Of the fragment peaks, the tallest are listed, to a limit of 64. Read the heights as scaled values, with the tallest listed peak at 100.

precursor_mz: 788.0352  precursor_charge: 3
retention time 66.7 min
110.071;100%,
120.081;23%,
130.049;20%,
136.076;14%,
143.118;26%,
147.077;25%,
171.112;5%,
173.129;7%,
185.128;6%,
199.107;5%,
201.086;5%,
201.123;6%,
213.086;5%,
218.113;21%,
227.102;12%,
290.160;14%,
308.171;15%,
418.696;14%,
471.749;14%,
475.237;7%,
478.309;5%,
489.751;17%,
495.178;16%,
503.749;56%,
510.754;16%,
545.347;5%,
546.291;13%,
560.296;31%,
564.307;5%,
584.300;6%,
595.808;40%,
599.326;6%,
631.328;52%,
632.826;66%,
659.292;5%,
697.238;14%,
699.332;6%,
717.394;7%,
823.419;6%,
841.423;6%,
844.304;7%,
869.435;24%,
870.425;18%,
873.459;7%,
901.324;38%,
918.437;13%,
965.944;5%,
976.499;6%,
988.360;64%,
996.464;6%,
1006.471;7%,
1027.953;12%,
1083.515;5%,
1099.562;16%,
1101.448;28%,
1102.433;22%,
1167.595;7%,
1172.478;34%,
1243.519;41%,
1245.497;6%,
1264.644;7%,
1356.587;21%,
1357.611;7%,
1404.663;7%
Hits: {"GIHGM(+15.99)FPLHLAALSGFSDC(+57.02)C(+57.02)R": "near certain, 99%"}
Mods: oxidation on M5, carbamidomethylation on C19 and carbamidomethylation on C20
Chemical formula: C102H156N30O29S3
Theoretical neutral mass: 2361.0817 Da
Error: +0.9 ppm
Explained intensity: 61%
Cleavages seen: 13 of 20
Protein: Serine/threonine-protein phosphatase 6 regulatory ankyrin repeat subunit A (ANKRD28, O15084)
Protein's organism: Homo sapiens
Observed mass: 2361.084 Da
Assignments: immonium H 110.071; immonium F 120.081; a_2 143.118; b_2 171.112; internal LS-CO 173.129; internal LA 185.128; internal LS 201.123; b_3-H2O 290.160; b_3 308.171; y_3 495.178; b_9^2+ 503.749; b_10^2+ 560.296; b_11^2+ 595.808; b_12^2+ 631.328; b_6 659.292; y_5 697.238; y_6 844.304; b_8 869.435; y_7 901.324; y_8 988.360; y_18^2+ 1027.953; y_9 1101.448; y_10 1172.478; y_11 1243.519; y_12 1356.587

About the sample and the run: organism=Homo sapiens. Sample details: extract: diGly (K-epsilon-GG) ubiquitin remnant enrichment; method: triplex SILAC (light/medium/heavy), basic reversed-phase fractionation, Q Exactive; silac mix: light lenalidomide 1 uM, medium lenalidomide 0.1 uM, heavy DMSO; fraction: 4. Digestion of the proteins employed trypsin. Fragmentation mode: HCD.